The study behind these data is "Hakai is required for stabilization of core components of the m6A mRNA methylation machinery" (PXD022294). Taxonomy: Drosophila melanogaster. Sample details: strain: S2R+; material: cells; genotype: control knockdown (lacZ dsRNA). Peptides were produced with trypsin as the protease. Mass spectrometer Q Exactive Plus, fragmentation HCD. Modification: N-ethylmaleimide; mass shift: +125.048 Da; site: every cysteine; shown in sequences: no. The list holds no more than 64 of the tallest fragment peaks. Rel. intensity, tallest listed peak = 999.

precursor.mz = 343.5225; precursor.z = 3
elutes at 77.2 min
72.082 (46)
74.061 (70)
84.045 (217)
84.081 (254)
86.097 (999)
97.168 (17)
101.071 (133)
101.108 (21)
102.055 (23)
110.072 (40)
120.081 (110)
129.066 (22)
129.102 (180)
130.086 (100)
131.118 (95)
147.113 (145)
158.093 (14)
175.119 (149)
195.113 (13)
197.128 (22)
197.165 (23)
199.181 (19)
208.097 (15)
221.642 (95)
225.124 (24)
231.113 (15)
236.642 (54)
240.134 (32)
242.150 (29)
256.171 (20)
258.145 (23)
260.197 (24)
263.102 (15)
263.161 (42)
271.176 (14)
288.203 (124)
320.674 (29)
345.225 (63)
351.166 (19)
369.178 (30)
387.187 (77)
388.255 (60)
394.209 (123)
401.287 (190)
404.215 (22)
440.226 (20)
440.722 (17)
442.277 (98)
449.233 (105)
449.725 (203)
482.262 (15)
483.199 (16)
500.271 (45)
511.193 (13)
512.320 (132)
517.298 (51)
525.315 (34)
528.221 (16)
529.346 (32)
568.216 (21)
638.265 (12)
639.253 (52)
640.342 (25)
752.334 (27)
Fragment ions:
* 147.113 = y1
* 74.061 = y1^2
* 260.197 = y2
* 388.255 = y4
* 525.315 = y5
* 263.161 = y5^2
* 640.342 = y6
* 320.674 = y6^2
* 394.209 = y7^2
* 242.150 = b2
* 129.102 = y1-H2O
* 130.086 = y1-NH3
* 449.233 = y8-H2O^2
* 449.725 = y8-NH3^2
* 225.124 = b2-NH3
* 752.334 = b7-NH3
* 129.066 = int GA
* 263.102 = int FD
* 528.221 = int QFDH
* 84.045 = imm Q-NH3
* 84.081 = imm K-NH3
* 86.097 = imm L/I
* 101.071 = imm Q
* 101.108 = imm K
* 110.072 = imm H
* 120.081 = imm F
First choice: LQFDHGALK, near certain
Mods: none; Elemental formula: C47H73N13O13; Precursor mass error: +0.6 ppm; Matched intensity: 64%; Bonds covered: 6 of 8; Precursor neutral mass: 1027.546 Da; Order taken from the database: L1-Q2, G6-A7
Likely also present: KEEIQLIR (3+, m/z 343.54): y1 175.119, b2 258.145, y2 288.203, b3 387.187, y3 401.287, b4 500.271, y4 529.346